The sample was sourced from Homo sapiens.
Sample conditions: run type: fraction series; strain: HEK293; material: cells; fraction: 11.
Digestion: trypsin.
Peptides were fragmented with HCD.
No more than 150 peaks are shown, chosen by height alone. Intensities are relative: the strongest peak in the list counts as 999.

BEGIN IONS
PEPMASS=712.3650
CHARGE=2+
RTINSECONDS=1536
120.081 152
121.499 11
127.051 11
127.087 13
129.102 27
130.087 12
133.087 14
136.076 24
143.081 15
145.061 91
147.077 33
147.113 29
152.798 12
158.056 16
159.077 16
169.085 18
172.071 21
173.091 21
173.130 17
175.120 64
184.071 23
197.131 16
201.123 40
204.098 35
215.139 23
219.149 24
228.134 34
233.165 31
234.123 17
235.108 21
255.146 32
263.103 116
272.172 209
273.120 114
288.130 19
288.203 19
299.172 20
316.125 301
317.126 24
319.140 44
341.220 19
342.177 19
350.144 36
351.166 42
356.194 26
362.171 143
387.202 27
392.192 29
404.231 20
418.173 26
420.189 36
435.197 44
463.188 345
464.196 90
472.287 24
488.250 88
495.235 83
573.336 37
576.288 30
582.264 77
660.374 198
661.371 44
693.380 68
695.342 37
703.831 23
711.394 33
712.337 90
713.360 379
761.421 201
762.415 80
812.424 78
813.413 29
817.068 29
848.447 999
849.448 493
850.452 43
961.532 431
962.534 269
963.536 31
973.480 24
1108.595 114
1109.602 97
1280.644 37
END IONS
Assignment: (carb)-TGNFISTSTSLPR [99%]
Mods: carbamylation on the N-terminus
Molecular formula: C60H98N18O22
Calculated monoisotopic mass: 1422.7103 Da
Error: +3.6 ppm
Intensity explained: 65%
Cleavages seen: 10 of 12
Source protein: U3 small nucleolar RNA-associated protein 18 homolog (UTP18, Q9Y5J1)
Taxon: Homo sapiens
Neutral mass: 1422.715 Da
Ions assigned: 175.12 [y1], 272.17 [y2], 472.29 [y4], 573.34 [y5], 660.37 [y6], 761.42 [y7], 848.45 [y8], 961.53 [y9], 1108.60 [y10], 145.06 [b1], 316.13 [b3], 463.19 [b4], 576.29 [b5], 255.15 [y2-NH3], 184.07 [b2-H2O], 288.13 [a3], 435.20 [a4], 172.07 [int GN], 173.13 [int IS-CO], 201.12 [int IS], 319.14 [int GNF], 120.08 [immonium F], 317.13 [b3 isotope], 464.20 [b4 isotope], 849.45 [y8 isotope], 850.45 [y8 2nd isotope], 962.53 [y9 isotope], 963.54 [y9 2nd isotope], 1109.60 [y10 isotope]